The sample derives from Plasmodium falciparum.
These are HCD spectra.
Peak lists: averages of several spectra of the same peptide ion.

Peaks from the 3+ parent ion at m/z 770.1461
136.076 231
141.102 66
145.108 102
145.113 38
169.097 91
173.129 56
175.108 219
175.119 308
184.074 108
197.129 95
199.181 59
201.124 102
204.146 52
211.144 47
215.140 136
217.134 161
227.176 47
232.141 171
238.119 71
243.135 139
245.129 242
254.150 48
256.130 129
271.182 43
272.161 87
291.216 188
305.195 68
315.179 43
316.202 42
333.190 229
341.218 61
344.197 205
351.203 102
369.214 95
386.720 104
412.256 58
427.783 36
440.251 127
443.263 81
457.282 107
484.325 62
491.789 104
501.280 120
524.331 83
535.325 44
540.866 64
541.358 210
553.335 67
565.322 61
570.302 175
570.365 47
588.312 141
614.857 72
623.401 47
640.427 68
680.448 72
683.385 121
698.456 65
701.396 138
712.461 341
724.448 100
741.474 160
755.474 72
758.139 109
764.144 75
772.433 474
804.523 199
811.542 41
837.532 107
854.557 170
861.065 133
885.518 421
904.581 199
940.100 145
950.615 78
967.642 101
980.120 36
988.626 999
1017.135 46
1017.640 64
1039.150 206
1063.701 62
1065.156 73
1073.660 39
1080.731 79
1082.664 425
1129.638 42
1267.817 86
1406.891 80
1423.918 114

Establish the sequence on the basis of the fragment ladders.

Precursor: m/z 770.1461; charge: 3+; neutral mass: 2307.416 Da.

y series read C-terminus first; origin at water plus a proton (19.018):
y1 175.119: +156.101 = R
y(n) 541.358: +366.239 = an unread stretch
y(n) 640.427: +99.069 = V
y(n) 741.474: +101.047 = T
y(n) 854.557: +113.083 = L/I
y(n) 967.642: +113.085 = L/I
y(n) 1080.731: +113.089 = L/I
y(n) 1423.918: +343.187 = an unread stretch
MH+ exceeds the last y ion by 884.51, corresponding to an unread stretch

b ladder as read from the N-terminus, with a proton (1.007) as the base:
b1 232.141: +231.134 = S with the terminal +144.10
b2 333.190: +101.049 = T
b4 501.280: +168.090 = a gap (could be A + P, in either order)
b5 588.312: +87.032 = S
b6 701.396: +113.084 = L/I
b7 772.433: +71.037 = A
b8 885.518: +113.085 = L/I
b10 1129.638: +244.120 = a gap (could be F + P, or L/I + M, in either order)

b 1129.638 plus y 1080.731 differs from the neutral mass plus two protons by 99.06 = V

What the steps support is (+144.10)-ST[168.090 Da]SLAL[244.120 Da]VLLLTV[366.239 Da]R; they leave the rest open. Each L may be isoleucine.

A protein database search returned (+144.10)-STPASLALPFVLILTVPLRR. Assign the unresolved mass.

The gap of 168.090 is PA, calculated 168.090.
The gap of 244.120 is PF, calculated 244.121.
The gap of 366.239 is PLR, calculated 366.238.
The peptide's calculated mass is 2307.416 Da.

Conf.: high, 99%
Marked peaks: internal-PA-CO (141.102) | whole tag (145.108) | internal-PA (169.097) | internal-SL-CO (173.129) | y1 (175.119) | internal-VP (197.129) | internal-LI-CO (199.181) | internal-SL (201.124) | a1 (204.146) | internal-LP (211.144) | internal-LT (215.140) | internal-PF-CO (217.134) | internal-LI (227.176) | b1 (232.141) | internal-PAS-H2O (238.119) | internal-PF (245.129) | internal-ASL-H2O (254.150) | internal-PAS (256.130) | y4(2+) (271.182) | internal-ASL (272.161) | a2 (305.195) | b2-H2O (315.179) | b2 (333.190) | internal-PFV (344.197) | internal-PASL (369.214) | y7(2+) (427.783) | internal-PASLA (440.251) | internal-LPFV (457.282) | y8(2+) (484.325) | b4 (501.280) | y4-NH3 (524.331) | y9(2+) (540.866) | y4 (541.358) | internal-PASLAL (553.335) | b5-H2O (570.302) | internal-PFVLI (570.365) | b5 (588.312) | y5-NH3 (623.401) | y5 (640.427) | b6-H2O (683.385) | b6 (701.396) | y12(2+) (712.461) | y6-NH3 (724.448) | y6 (741.474) | p-H2O(3+) (764.144) | b7 (772.433) | y14(2+) (804.523) | y7-NH3 (837.532) | y7 (854.557) | y15(2+) (861.065) | b8 (885.518) | y16(2+) (904.581) | y17(2+) (940.100) | y8-NH3 (950.615) | y8 (967.642) | y18-NH3(2+) (980.120) | y18(2+) (988.626) | y19(2+) (1039.150) | y9-NH3 (1063.701) | y9 (1080.731) | b10 (1129.638) | y12-NH3 (1406.891) | y12 (1423.918)